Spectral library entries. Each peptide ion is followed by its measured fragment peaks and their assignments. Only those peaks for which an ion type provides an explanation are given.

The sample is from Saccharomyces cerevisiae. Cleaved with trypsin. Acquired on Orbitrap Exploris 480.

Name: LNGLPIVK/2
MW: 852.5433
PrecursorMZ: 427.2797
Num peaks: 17
129.102 418 y1-H2O
130.087 226 y1-NH3
147.113 526 y1
183.150 230 LP-CO internal
200.139 123 a2
211.109 174 b2-NH3
211.145 269 LP internal
228.134 235 b2
246.182 369 y2
285.156 211 b3
310.213 200 PIV internal
456.318 999 y4
478.271 192 b5-NH3
591.355 157 b6-NH3
626.424 506 y6
723.437 252 y7-NH3
740.463 418 y7
Match confidence: 99%

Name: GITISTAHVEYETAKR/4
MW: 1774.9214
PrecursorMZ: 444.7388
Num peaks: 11
110.072 185 H immonium
136.076 69 Y immonium
143.118 999 a2
171.113 182 b2
175.119 120 y1
475.299 89 y4
566.792 141 y9 2+
696.349 260 y12 2+
767.403 106 y6
896.448 268 y7
995.513 215 y8
Match confidence: 99%

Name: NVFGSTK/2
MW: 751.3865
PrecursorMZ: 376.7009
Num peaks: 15
120.081 319 F immonium
129.102 223 y1-H2O
130.086 78 y1-NH3
147.113 139 y1
186.124 999 a2
205.097 55 FG internal
214.119 118 b2
230.151 39 y2-H2O
248.161 158 y2
292.131 39 FGS internal
335.194 114 y3
374.207 88 y4-H2O
392.214 320 y4
521.273 54 y5-H2O
539.284 559 y5
Match confidence: 99%

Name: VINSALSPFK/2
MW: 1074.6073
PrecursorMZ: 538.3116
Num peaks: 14
147.113 68 y1
185.165 999 a2
202.083 79 NS internal
213.160 228 b2
245.129 69 PF internal
294.181 71 y2
391.235 547 y3
478.267 244 y4
591.352 85 y5
662.386 104 y6
749.422 181 y7
845.446 73 y8-H2O
846.442 138 y8-NH3
863.461 654 y8
Match confidence: 99%